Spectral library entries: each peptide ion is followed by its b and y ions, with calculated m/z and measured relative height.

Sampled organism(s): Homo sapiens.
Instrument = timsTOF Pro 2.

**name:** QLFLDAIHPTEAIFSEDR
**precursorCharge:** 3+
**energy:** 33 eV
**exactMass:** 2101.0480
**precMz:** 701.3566
'242.150' '66' (b2) / '389.218' '100' (b3) / '419.188' '71' (y3) / '506.221' '48' (y4) / '651.310' '65' (y11²⁺) / '653.289' '50' (y5)
'743.370' '51' (y13²⁺) / '800.884' '54' (y14²⁺) / '857.426' '43' (y15²⁺) / '930.960' '64' (y16²⁺) / '987.502' '6' (y17²⁺) / '1164.553' '30' (y10)

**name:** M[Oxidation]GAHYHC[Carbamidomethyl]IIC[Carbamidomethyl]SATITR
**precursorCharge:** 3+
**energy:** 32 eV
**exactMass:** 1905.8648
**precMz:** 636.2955
'493.702' '100' (b8²⁺) / '648.367' '49' (y6) / '808.398' '55' (y7) / '873.313' '69' (b7) / '921.482' '71' (y8) / '986.397' '59' (b8)

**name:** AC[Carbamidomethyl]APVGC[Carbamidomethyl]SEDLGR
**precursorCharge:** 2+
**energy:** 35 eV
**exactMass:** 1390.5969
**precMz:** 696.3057
'345.224' '100' (y3) / '460.251' '33' (y4) / '499.233' '23' (b5) / '556.255' '73' (b6) / '716.285' '52' (b7) / '836.357' '85' (y7)
'893.378' '54' (y8) / '1047.387' '50' (b10) / '1089.499' '59' (y10) / '1160.536' '57' (y11)

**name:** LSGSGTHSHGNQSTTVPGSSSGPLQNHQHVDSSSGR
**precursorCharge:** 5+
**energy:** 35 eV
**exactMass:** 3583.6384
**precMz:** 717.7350
'319.172' '52' (y3) / '406.204' '53' (y4) / '493.237' '100' (y5) / '555.258' '65' (y10²⁺) / '608.263' '59' (y6) / '612.279' '91' (y11²⁺)
'625.779' '50' (b13²⁺) / '676.303' '25' (b14²⁺) / '676.309' '56' (y12²⁺) / '707.332' '62' (y7) / '726.827' '62' (b15²⁺) / '727.337' '66' (b8)
'732.851' '49' (y13²⁺) / '776.361' '57' (b16²⁺) / '781.377' '75' (y14²⁺) / '809.888' '60' (y15²⁺) / '844.391' '40' (y8) / '853.398' '83' (b18²⁺)
'853.404' '61' (y16²⁺) / '864.396' '46' (b9) / '896.914' '51' (b19²⁺) / '896.920' '65' (y17²⁺) / '921.417' '32' (b10) / '940.430' '58' (b20²⁺)
'968.946' '81' (y19²⁺) / '972.449' '51' (y9) / '1017.473' '51' (y20²⁺) / '1109.508' '58' (y10) / '1163.519' '26' (b12) / '1250.551' '32' (b13)

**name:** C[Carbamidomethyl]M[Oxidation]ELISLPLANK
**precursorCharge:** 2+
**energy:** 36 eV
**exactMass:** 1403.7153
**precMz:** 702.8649
'332.193' '50' (y3) / '437.116' '51' (b3) / '542.330' '100' (y5) / '550.200' '34' (b4) / '655.414' '39' (y6) / '663.284' '68' (b5)
'742.446' '65' (y7) / '750.316' '25' (b6) / '855.530' '37' (y8) / '863.400' '39' (b7) / '968.614' '34' (y9) / '1097.656' '86' (y10)

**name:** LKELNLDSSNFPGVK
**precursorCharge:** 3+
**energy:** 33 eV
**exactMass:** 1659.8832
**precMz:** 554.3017
'246.181' '20' (y2) / '371.229' '45' (b3) / '400.255' '100' (y4) / '475.733' '35' (y9²⁺) / '484.313' '37' (b4) / '547.324' '40' (y5)
'598.356' '41' (b5) / '631.325' '39' (b11²⁺) / '661.367' '27' (y6) / '710.359' '100' (y13²⁺) / '711.440' '26' (b6) / '748.399' '25' (y7)
'826.467' '23' (b7) / '835.431' '34' (y8) / '913.499' '56' (b8) / '950.458' '26' (y9)

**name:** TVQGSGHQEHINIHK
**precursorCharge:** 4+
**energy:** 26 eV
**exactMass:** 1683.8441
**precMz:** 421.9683
'284.172' '92' (y2) / '381.224' '77' (y6²⁺) / '511.299' '82' (y4) / '606.815' '100' (y10²⁺) / '624.383' '75' (y5) / '650.331' '63' (y11²⁺)
'678.842' '93' (y12²⁺) / '761.442' '28' (y6) / '890.484' '53' (y7)

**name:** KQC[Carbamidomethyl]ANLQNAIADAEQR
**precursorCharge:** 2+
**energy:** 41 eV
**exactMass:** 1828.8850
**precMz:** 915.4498
'503.257' '56' (y4) / '618.284' '66' (y5) / '689.321' '53' (y6) / '715.356' '100' (b6) / '802.405' '83' (y7) / '873.442' '97' (y8)
'987.485' '74' (y9) / '1115.544' '46' (y10) / '1141.578' '77' (b10)

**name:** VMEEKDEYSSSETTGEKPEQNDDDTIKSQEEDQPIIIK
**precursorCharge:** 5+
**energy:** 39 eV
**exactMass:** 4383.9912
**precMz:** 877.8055
'231.116' '66' (b2) / '260.197' '62' (y2) / '373.281' '32' (y3) / '556.234' '100' (b9²⁺) / '583.418' '46' (y5) / '707.788' '54' (b12²⁺)
'711.476' '53' (y6) / '714.391' '49' (y12²⁺) / '732.323' '67' (b6) / '758.311' '90' (b13²⁺) / '821.457' '76' (y14²⁺) / '826.503' '53' (y7)
'861.366' '60' (b7) / '878.970' '43' (y15²⁺) / '901.867' '31' (b16²⁺) / '936.483' '45' (y16²⁺) / '955.546' '16' (y8) / '993.997' '47' (y17²⁺)
'1024.429' '29' (b8) / '1051.018' '32' (y18²⁺) / '1111.461' '42' (b9) / '1198.493' '27' (b10) / '1212.647' '82' (y10) / '1285.525' '46' (b11)
'1299.679' '46' (y11)